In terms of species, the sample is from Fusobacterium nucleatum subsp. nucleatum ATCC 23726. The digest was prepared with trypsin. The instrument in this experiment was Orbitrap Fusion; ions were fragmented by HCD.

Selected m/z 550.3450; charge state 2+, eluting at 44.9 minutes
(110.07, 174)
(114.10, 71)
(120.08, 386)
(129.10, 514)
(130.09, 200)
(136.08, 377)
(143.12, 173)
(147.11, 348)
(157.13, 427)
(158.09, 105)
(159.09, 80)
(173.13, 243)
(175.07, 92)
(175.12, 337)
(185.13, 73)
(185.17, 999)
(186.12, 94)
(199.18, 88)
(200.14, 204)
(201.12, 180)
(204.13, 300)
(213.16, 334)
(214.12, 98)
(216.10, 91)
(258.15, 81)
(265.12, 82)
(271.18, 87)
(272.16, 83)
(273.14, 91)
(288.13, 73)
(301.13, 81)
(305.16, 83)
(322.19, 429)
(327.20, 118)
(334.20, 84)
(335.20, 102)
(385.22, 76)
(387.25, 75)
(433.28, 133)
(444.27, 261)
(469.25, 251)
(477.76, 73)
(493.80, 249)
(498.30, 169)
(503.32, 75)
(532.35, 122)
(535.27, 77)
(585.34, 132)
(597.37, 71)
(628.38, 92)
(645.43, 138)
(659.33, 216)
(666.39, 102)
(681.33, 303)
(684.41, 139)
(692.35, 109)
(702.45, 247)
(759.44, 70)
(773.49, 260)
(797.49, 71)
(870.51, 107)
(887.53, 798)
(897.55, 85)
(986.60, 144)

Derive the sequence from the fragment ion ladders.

Precursor (2+) at m/z 550.3450: neutral mass 1098.675 Da.

y ions in order from the C-terminus, measured from water plus a proton (19.018):
y1 147.11: +128.09 = K
y2 204.13: +57.02 = G
y ion 503.32: +299.19 = an unread stretch
y ion 645.43: +142.11 = K(+14.02)
y ion 702.45: +57.02 = G
y ion 773.49: +71.04 = A
y ion 887.53: +114.04 = N
y ion 986.60: +99.07 = V
How far from the last y ion to MH+? 113.08 = L/I

The b-ion series, read from the N-terminus, with a start of 1.007 (one proton):
b2 213.16: +212.15 = a gap that could be L/I + V
b3 327.20: +114.04 = N
b ion 597.37: +270.17 = an unread stretch
b ion 797.49: +200.12 = a gap that could be L/I + S, or T + V
Subtracting water and the last b ion from MH+: 284.18 = a gap that could be K + R

From b 797.49, y 204.13 and the neutral mass: 99.07 = V

Sequence with mass gaps: LVNAGK(me){200.12}VGK. Any L could be I.

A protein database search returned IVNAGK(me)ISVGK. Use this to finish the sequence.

200.12 Da is IS, whose residues add up to 200.116.
The whole peptide comes to 1098.676 Da, against 1098.675 measured.

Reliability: good, 90%
Identified fragments:
147.11: y1+
204.13: y2+
503.32: y5+
645.43: y6+
702.45: y7+
773.49: y8+
387.25: y8++
887.53: y9+
444.27: y9++
986.60: y10+
493.80: y10++
213.16: b2+
327.20: b3+
597.37: b6+
797.49: b8+
129.10: y1-H2O+
130.09: y1-NH3+
186.12: y2-H2O+
870.51: y9-NH3+
185.17: a2+
271.18: internal AGK(me)
385.22: internal NAGK(me)